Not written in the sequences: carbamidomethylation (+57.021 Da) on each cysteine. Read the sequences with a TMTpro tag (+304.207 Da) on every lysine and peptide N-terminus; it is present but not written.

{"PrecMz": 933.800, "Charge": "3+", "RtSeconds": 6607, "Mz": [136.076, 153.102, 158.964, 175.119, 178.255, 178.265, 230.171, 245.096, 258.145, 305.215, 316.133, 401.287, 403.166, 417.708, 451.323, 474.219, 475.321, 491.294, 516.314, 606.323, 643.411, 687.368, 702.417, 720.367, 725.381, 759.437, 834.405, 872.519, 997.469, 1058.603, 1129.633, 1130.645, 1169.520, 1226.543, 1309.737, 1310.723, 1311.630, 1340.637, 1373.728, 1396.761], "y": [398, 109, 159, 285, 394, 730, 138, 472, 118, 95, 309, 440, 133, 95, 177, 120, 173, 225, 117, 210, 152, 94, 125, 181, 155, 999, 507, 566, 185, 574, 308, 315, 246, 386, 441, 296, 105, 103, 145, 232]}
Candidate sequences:
1) WDNNYGDGISPM[+15.9949]AWIGSVDILR (prob. 0.99)
Elemental formula: C119[13C]7H188N30[15N]2O38S
Share of listed intensity explained: 70%
Bonds covered: 16 of 21
Peaks accounted for: 759.437 -> y7; 1058.603 -> y9; 872.519 -> y8; 834.405 -> b4; 245.096 -> internal PM[+15.9949]; 401.287 -> y3; 136.076 -> Y immonium; 1226.543 -> b8; 1130.645 -> y10 13C; 316.133 -> internal PM[+15.9949]A; 1129.633 -> y10; 175.119 -> y1; 1169.520 -> b7; 1396.761 -> y13-64; 491.294 -> b1; 606.323 -> b2; 997.469 -> b5; 720.367 -> b3; 1373.728 -> y12; 403.166 -> internal SPM[+15.9949]A; 702.417 -> y6; 258.145 -> internal GIS; 516.314 -> y4; 305.215 -> whole tag; 687.368 -> y12^2

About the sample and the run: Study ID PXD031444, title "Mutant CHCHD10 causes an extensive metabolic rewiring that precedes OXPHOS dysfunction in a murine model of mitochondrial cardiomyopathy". Sample organism: Mus musculus. Protease used: trypsin. Measured on Orbitrap Fusion Lumos (HCD).